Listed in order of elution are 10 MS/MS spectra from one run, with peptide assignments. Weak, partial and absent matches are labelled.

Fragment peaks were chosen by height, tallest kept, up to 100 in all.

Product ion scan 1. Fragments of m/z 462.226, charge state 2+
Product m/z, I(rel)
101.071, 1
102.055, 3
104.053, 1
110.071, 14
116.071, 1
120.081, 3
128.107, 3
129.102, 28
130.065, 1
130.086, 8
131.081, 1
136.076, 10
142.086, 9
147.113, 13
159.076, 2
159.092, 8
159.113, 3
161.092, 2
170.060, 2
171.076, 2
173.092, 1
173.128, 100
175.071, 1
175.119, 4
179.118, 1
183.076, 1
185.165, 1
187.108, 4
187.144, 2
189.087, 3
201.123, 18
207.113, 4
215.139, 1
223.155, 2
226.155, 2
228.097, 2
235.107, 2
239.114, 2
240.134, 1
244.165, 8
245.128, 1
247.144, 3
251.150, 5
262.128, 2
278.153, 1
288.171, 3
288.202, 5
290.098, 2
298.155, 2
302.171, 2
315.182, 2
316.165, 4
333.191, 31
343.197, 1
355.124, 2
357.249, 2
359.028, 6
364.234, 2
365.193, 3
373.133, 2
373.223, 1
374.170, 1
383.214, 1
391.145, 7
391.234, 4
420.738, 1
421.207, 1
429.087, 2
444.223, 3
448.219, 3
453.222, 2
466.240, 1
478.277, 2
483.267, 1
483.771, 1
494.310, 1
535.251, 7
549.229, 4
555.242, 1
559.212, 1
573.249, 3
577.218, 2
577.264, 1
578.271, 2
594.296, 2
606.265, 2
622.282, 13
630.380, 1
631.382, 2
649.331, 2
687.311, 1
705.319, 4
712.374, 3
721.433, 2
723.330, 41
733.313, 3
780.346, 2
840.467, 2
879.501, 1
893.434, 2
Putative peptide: SLTSSDWK, probability 99%
Explained intensity: 62%; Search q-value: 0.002; Precursor neutral mass: 922.437 Da
Assigned peaks: 129.102 (y1-H2O); 130.086 (y1-NH3); 147.113 (y1); 159.092 (immonium W); 161.092 (internal TS-CO); 171.076 (internal TS-H2O); 173.128 (a2); 175.071 (internal SS); 187.144 (internal LT-CO); 189.087 (internal TS); 201.123 (b2); 215.139 (internal LT); 290.098 (internal SSD); 302.171 (b3); 315.182 (y2-H2O); 316.165 (y2-NH3); 333.191 (y2); 391.145 (internal TSSD); 448.219 (y3); 453.222 (precursor-H2O++); 535.251 (y4); 573.249 (b6-H2O); 622.282 (y5); 705.319 (y6-H2O); 723.330 (y6)

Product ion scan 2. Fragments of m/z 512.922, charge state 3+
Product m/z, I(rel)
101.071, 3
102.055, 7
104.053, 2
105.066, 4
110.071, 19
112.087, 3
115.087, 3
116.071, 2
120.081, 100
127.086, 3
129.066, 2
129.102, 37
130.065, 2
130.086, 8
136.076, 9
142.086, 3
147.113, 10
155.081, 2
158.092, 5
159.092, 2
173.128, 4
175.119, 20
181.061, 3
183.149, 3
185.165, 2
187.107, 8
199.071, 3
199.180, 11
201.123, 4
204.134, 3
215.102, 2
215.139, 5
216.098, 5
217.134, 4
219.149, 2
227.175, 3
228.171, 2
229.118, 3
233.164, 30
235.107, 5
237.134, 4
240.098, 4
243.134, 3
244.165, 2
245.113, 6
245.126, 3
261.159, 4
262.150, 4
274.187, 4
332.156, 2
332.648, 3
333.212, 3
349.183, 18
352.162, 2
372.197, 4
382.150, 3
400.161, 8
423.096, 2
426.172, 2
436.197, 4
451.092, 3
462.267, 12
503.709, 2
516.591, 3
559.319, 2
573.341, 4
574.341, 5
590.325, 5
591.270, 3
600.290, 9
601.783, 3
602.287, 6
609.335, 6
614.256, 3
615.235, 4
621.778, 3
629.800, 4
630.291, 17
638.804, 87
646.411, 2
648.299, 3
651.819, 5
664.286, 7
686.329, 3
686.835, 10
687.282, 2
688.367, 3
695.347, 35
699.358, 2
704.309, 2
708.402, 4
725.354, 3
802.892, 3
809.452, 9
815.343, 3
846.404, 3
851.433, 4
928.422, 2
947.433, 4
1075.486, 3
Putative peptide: FLGD(-h2o)RDFNQLSSR, probability 45% / FLGDRD(-h2o)FNQLSSR, probability 45%
The site of the modification is ambiguous.
Precursor neutral mass: 1535.744 Da
Assigned peaks (top candidate): 101.071 (immonium Q); 112.087 (immonium R-NH3); 120.081 (immonium F); 158.092 (y1-NH3); 173.128 (internal LS-CO); 175.119 (y1); 201.123 (internal LS); 233.164 (a2); 245.126 (y2-NH3); 261.159 (b2); 262.150 (y2); 332.156 (y3-NH3); 349.183 (y3); 426.172 (internal GD(-h2o)RD); 462.267 (y4); 590.325 (y5); 601.783 (y10-NH3++); 629.800 (b11-NH3++); 630.291 (y11-NH3++); 638.804 (y11++); 686.329 (b6); 686.835 (y12-NH3++); 695.347 (y12++); 851.433 (y7); 947.433 (b8); 1075.486 (b9)

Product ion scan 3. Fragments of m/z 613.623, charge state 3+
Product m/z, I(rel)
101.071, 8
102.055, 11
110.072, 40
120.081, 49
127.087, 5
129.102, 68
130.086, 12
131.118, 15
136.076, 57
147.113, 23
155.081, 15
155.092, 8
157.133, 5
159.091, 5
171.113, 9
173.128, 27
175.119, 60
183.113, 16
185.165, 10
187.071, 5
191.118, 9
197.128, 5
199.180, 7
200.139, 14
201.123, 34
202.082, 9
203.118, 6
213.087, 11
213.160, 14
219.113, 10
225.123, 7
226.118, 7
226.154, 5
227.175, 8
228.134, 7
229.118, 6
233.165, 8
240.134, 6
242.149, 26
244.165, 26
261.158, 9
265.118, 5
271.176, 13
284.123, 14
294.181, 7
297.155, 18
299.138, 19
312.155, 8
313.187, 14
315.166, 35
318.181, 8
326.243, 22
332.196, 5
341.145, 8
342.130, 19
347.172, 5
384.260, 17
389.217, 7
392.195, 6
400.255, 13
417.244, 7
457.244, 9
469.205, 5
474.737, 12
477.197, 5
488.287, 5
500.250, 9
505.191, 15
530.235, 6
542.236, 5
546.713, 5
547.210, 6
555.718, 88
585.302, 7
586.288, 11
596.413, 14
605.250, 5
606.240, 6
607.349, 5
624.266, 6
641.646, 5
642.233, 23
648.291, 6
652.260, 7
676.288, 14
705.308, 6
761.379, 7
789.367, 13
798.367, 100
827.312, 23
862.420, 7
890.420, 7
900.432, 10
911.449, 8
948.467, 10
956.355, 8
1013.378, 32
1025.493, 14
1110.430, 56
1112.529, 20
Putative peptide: LQAFLGVPGEGQGC(cys)TSR, probability 85%
Explained intensity: 31%; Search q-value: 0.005; Precursor neutral mass: 1837.847 Da
Assigned peaks: 101.071 (immonium Q); 102.055 (immonium E); 120.081 (immonium F); 175.119 (y1); 225.123 (b2-NH3); 242.149 (b2); 284.123 (internal PGE); 313.187 (b3); 318.181 (internal FLG); 332.196 (internal AFL); 341.145 (internal PGEG); 347.172 (internal QAF); 389.217 (internal AFLG); 469.205 (internal PGEGQ); 546.713 (y10-H2O++); 547.210 (y10-NH3++); 555.718 (y10++); 605.250 (y11++); 642.233 (y5); 827.312 (y7); 956.355 (y8); 1013.378 (y9); 1110.430 (y10)

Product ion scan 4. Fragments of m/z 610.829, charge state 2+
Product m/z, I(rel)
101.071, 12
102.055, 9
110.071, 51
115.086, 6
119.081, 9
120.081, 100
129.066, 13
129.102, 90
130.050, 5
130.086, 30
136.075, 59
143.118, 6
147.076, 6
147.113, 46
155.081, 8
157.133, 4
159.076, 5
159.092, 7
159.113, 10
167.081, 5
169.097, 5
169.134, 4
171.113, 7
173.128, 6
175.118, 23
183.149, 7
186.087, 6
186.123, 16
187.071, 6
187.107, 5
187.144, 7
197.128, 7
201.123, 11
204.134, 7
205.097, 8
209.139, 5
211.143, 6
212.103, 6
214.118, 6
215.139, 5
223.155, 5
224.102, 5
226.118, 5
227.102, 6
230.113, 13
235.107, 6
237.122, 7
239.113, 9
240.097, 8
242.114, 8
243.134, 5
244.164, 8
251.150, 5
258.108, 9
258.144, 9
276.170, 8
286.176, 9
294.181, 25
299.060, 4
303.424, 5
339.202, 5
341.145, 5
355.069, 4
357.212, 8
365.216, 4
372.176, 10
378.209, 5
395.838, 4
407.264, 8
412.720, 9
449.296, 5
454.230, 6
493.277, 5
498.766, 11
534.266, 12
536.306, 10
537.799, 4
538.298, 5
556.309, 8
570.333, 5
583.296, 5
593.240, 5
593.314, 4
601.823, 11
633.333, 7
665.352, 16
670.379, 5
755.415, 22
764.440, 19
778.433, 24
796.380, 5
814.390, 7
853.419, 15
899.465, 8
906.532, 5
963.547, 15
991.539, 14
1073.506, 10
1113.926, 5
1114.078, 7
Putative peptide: (fo)-TQGKIEELFK, probability 90%
Explained intensity: 43%; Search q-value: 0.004; Precursor neutral mass: 1219.643 Da
Assigned peaks: 101.071 (immonium Q); 102.055 (a1); 120.081 (immonium F); 129.102 (y1-H2O); 130.050 (b1); 130.086 (y1-NH3); 147.113 (y1); 230.113 (a2); 240.097 (b2-H2O); 258.108 (b2); 276.170 (y2-H2O); 294.181 (y2); 372.176 (internal IEE); 407.264 (y3); 536.306 (y4); 537.799 (y9-NH3++); 538.298 (b5-H2O); 556.309 (b5); 601.823 (precursor-H2O++); 665.352 (y5); 778.433 (y6); 796.380 (b7-H2O); 814.390 (b7); 906.532 (y7); 963.547 (y8)

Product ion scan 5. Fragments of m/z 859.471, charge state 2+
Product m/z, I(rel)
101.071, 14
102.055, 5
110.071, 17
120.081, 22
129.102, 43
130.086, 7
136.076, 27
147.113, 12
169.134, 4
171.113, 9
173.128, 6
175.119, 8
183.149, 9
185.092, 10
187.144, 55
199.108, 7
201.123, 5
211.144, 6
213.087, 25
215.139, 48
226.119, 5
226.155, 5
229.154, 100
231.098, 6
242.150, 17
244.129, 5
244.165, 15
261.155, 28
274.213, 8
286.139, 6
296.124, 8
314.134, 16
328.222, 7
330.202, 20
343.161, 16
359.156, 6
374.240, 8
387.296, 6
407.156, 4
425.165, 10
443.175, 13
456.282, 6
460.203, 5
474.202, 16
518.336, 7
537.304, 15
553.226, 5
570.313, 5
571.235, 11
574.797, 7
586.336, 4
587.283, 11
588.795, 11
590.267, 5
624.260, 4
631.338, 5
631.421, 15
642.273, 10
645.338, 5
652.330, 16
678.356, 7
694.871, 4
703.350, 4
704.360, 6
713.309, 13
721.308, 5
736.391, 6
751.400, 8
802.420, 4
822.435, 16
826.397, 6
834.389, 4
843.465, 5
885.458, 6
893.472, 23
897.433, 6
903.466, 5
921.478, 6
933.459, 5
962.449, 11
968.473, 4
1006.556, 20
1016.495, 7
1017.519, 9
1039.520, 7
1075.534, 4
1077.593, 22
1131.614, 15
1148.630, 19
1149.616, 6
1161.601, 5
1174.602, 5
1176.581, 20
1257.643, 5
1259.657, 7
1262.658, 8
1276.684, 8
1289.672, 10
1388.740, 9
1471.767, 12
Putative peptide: TILQMSLDHHIVTPL, probability 99%
Explained intensity: 33%; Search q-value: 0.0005; Precursor neutral mass: 1716.927 Da
Assigned peaks: 101.071 (immonium Q); 110.071 (immonium H); 187.144 (a2); 211.144 (y2-H2O); 215.139 (b2); 229.154 (y2); 328.222 (b3); 330.202 (y3); 456.282 (b4); 588.795 (b10++); 645.338 (b11++); 694.871 (b12++); 736.391 (b13-H2O++); 1039.520 (b9); 1131.614 (y10); 1176.581 (b10); 1262.658 (y11); 1289.672 (b11); 1388.740 (b12); 1471.767 (b13-H2O)

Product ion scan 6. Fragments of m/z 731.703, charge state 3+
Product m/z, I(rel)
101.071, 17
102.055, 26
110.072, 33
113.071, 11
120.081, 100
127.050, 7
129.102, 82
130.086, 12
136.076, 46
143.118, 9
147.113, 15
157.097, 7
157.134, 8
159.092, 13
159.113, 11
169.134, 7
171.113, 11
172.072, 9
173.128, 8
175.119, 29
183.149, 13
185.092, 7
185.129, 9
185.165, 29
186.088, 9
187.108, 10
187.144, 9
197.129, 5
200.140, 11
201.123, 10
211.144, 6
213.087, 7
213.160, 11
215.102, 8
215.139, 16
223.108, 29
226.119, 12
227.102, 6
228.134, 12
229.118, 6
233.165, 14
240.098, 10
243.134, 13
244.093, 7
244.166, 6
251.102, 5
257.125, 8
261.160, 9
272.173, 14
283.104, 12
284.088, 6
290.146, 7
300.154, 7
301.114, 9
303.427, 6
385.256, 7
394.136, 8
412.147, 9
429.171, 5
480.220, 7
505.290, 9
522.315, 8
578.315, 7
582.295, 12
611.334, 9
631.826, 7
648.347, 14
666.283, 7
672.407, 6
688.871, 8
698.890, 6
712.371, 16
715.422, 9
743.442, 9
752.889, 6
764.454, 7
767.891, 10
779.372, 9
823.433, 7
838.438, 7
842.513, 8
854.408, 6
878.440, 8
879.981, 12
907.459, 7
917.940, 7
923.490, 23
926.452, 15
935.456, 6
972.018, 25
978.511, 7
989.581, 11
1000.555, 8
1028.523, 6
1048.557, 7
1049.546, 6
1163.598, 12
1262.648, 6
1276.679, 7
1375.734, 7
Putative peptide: TLGDSSAGEIVLSTRN(deam)VSETR, probability 65%
Precursor neutral mass: 2192.087 Da
Assigned peaks: 102.055 (immonium E); 175.119 (y1); 187.144 (a2); 197.129 (b2-H2O); 215.139 (b2); 244.166 (a3); 582.295 (y10++); 631.826 (y11++); 752.889 (y13++); 1163.598 (y10); 1262.648 (y11); 1375.734 (y12)

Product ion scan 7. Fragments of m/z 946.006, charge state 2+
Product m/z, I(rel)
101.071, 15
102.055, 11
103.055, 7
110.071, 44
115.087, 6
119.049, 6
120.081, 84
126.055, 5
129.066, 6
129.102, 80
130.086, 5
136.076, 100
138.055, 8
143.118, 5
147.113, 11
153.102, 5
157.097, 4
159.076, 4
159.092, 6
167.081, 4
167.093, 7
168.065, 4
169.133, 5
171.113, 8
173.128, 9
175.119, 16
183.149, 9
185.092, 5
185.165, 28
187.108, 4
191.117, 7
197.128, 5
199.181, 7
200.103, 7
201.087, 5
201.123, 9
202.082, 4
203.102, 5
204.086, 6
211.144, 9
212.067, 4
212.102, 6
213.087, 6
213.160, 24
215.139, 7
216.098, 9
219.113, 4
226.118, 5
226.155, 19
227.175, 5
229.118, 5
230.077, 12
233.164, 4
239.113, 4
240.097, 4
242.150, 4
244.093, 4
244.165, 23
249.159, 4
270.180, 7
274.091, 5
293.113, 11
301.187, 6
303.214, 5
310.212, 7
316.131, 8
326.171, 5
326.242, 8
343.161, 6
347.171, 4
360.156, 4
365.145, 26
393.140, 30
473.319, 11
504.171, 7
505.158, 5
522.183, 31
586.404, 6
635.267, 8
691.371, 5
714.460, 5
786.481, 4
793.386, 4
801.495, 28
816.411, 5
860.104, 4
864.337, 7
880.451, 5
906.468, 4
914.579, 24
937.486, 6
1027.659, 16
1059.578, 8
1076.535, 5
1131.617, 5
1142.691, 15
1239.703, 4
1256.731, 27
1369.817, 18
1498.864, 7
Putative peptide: (fo)-SNYELNDILSQLGIRK, probability 65% / S(fo)NYELNDILSQLGIRK, probability 20%
The site of the modification is ambiguous.
Precursor neutral mass: 1889.997 Da
Assigned peaks (top candidate): 101.071 (immonium Q); 102.055 (immonium E); 129.102 (y1-H2O); 130.086 (y1-NH3); 136.076 (immonium Y); 147.113 (y1); 202.082 (a2); 212.067 (b2-H2O); 230.077 (b2); 303.214 (y2); 343.161 (internal LND); 365.145 (a3); 393.140 (b3); 473.319 (y4); 504.171 (b4-H2O); 505.158 (b4-NH3); 522.183 (b4); 586.404 (y5); 635.267 (b5); 714.460 (y6); 801.495 (y7); 864.337 (b7); 914.579 (y8); 937.486 (precursor-NH3++); 1027.659 (y9); 1142.691 (y10); 1239.703 (y11-NH3); 1256.731 (y11); 1369.817 (y12); 1498.864 (y13)

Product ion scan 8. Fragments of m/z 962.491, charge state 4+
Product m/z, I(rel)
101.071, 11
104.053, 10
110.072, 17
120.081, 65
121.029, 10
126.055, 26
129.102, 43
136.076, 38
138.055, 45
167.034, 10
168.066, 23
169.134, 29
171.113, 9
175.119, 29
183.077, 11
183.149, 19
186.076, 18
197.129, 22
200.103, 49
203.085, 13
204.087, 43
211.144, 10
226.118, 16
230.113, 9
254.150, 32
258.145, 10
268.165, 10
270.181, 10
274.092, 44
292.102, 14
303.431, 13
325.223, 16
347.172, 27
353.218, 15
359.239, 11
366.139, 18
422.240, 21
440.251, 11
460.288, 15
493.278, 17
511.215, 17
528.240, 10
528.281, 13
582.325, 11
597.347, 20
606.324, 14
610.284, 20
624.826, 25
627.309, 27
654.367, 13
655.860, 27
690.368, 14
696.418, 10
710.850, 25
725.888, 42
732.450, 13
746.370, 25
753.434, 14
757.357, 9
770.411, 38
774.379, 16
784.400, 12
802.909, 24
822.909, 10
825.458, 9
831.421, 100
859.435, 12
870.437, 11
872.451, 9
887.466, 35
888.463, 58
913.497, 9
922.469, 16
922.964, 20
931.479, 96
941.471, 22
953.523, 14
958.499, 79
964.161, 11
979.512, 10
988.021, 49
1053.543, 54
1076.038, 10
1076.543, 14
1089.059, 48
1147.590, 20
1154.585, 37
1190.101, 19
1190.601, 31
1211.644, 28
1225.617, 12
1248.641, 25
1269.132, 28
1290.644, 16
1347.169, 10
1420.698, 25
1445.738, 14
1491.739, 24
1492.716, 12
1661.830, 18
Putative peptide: VGAADNVFLAPVGVSAAMAMLSLGLAGDTH(cam)QEVHTALR, probability 85%
Explained intensity: 64%; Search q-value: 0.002; Precursor neutral mass: 3845.935 Da
Assigned peaks: 101.071 (immonium Q); 104.053 (immonium M); 110.072 (immonium H); 120.081 (immonium F); 129.102 (a2); 169.134 (internal PV-CO); 171.113 (internal LG); 175.119 (y1); 197.129 (internal PV); 200.103 (internal GAA); 203.085 (internal AM); 230.113 (internal SAA); 254.150 (internal PVG); 258.145 (internal VSA); 268.165 (internal APV); 353.218 (internal PVGV); 359.239 (y3); 440.251 (internal PVGVS); 460.288 (y4); 511.215 (b6-NH3); 528.240 (b6); 597.347 (y5); 610.284 (b7-NH3); 624.826 (y10++); 627.309 (b7); 696.418 (y6); 710.850 (y12++); 746.370 (y13++); 757.357 (b8-NH3); 774.379 (b8); 802.909 (y14++); 822.909 (y15-NH3++); 825.458 (y7); 831.421 (y15++); 870.437 (b9-NH3); 887.466 (b9); 922.469 (y17-H2O++); 922.964 (y17-NH3++); 931.479 (y17++); 941.471 (b10-NH3); 953.523 (y8); 958.499 (b10); 979.512 (y18-NH3++); 988.021 (y18++); 1053.543 (y19++); 1089.059 (y20++); 1147.590 (y9); 1154.585 (y21++); 1190.101 (y22++); 1190.601 (y22++ 13C); 1211.644 (b13); 1225.617 (y23++); 1248.641 (y10); 1269.132 (y24++); 1347.169 (y26++); 1420.698 (y12); 1491.739 (y13); 1661.830 (y15)

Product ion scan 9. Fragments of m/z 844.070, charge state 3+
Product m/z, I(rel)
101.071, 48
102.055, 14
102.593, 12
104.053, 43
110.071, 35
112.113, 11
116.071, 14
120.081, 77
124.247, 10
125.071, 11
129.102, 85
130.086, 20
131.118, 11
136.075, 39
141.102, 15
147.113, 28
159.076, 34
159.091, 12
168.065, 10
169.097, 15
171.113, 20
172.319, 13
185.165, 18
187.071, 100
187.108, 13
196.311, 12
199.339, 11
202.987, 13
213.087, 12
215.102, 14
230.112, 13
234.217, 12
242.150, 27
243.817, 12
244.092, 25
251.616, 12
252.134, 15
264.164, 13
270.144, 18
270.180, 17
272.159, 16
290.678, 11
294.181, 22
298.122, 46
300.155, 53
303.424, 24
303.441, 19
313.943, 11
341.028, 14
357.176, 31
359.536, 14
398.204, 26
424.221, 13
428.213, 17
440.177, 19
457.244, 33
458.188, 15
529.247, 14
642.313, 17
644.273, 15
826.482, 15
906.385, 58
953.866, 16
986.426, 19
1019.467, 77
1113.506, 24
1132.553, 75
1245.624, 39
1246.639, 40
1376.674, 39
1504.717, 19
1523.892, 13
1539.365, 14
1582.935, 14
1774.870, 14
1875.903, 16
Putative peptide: DALQDVDPATQMLLLNC(cys)LYFK, probability 85%
Explained intensity: 64%; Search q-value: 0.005; Precursor neutral mass: 2529.188 Da
Assigned peaks: 101.071 (immonium Q); 104.053 (immonium M); 120.081 (immonium F); 129.102 (y1-H2O); 130.086 (y1-NH3); 136.075 (immonium Y); 141.102 (internal PA-CO); 147.113 (y1); 159.076 (a2); 169.097 (internal PA); 187.071 (b2); 187.108 (internal DV-CO); 213.087 (internal DP); 215.102 (internal DV); 230.112 (internal TQ); 242.150 (internal LQ); 244.092 (internal QD); 252.134 (internal PAT-H2O); 270.144 (internal PAT); 272.159 (a3); 294.181 (y2); 300.155 (b3); 357.176 (internal LQD); 398.204 (internal PATQ); 424.221 (internal LYF); 428.213 (b4); 457.244 (y3); 458.188 (internal QDVD); 529.247 (internal PATQM); 642.313 (b6); 906.385 (y6); 1019.467 (y7); 1132.553 (y8); 1245.624 (y9); 1376.674 (y10)

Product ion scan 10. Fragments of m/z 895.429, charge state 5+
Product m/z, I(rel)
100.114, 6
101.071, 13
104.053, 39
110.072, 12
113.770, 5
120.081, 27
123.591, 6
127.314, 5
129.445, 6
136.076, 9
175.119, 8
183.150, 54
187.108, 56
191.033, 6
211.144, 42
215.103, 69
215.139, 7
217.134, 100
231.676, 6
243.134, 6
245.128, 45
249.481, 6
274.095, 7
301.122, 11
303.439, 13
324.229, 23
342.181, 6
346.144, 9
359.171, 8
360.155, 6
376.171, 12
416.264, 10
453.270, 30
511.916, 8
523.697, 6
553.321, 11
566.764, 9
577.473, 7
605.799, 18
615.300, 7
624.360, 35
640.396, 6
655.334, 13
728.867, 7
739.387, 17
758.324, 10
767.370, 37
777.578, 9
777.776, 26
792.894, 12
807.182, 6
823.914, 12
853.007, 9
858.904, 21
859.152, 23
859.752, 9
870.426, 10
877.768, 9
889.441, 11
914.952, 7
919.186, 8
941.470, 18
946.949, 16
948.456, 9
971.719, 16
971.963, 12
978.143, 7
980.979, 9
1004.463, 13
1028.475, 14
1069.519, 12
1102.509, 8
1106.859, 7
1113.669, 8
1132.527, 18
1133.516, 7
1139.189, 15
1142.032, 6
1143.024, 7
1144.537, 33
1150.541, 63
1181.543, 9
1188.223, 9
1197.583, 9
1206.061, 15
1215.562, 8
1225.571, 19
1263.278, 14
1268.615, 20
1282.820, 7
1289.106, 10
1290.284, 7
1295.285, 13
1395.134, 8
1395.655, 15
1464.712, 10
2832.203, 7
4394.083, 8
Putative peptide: N(deam)VMPFPLLEPFNFHDVFQPFYDMIHQAQQAMDAHLQR, probability 90%
Explained intensity: 63%; Precursor neutral mass: 4472.109 Da
Assigned peaks: 101.071 (immonium Q); 104.053 (immonium M); 110.072 (immonium H); 120.081 (immonium F); 136.076 (immonium Y); 175.119 (y1); 183.150 (internal PL-CO); 187.108 (a2); 211.144 (internal PL); 215.103 (b2); 215.139 (internal LE-CO); 217.134 (internal PF-CO); 243.134 (internal LE); 245.128 (internal PF); 324.229 (internal PLL); 342.181 (internal PFP); 346.144 (b3); 359.171 (internal PFN); 376.171 (internal MPF); 416.264 (y3); 453.270 (internal PLLE); 511.916 (y13+++); 553.321 (y4); 624.360 (y5); 739.387 (y6); 758.324 (internal PFNFHD); 767.370 (y13++); 823.914 (y14++); 870.426 (y7); 889.441 (y15++); 941.470 (y8); 946.949 (y16++); 1028.475 (y17++); 1069.519 (y9); 1142.032 (y19-NH3++); 1144.537 (y28+++); 1150.541 (y19++); 1197.583 (y10); 1206.061 (y20-NH3++); 1268.615 (y11); 1295.285 (y32+++); 1395.134 (y23++)

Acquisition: Enzyme used for proteolysis: trypsin. The data come from Q Exactive HF-X.